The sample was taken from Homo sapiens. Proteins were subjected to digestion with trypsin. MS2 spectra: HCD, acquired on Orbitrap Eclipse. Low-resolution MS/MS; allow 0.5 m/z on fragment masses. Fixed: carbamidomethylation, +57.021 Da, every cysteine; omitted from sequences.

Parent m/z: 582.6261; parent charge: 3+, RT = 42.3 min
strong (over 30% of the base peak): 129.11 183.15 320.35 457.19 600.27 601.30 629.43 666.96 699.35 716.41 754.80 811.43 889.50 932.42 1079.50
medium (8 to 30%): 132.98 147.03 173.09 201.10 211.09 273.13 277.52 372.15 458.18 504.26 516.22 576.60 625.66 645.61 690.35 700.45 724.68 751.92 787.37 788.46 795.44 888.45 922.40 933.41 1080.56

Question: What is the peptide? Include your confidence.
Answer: RYHPLFGNQEELDK
ID confidence: 0.99

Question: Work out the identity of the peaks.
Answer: 129.11 [a1 or y1-18], 147.03 [y1], 277.52 [b4(2+)], 372.15 [b9(3+) or y6-18(2+)], 457.19 [b3], 458.18 [b3 M+1], 504.26 [y4], 576.60 [precursor-18(3+)], 645.61 [y11(2+)], 795.44 [y13(2+)], 932.42 [y8], 933.41 [y8 M+1], 1079.50 [y9], 1080.56 [y9 M+1]

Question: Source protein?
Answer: Arf-GAP with Rho-GAP domain, ANK repeat and PH domain-containing protein 1 (ARAP1, Q96P48), residues 651 to 664.

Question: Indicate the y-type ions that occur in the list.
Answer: y1, y4, y8, y9, y11 and y13.

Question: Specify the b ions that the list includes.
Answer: b3 and b4.

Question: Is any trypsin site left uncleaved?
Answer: n = 1; after R1.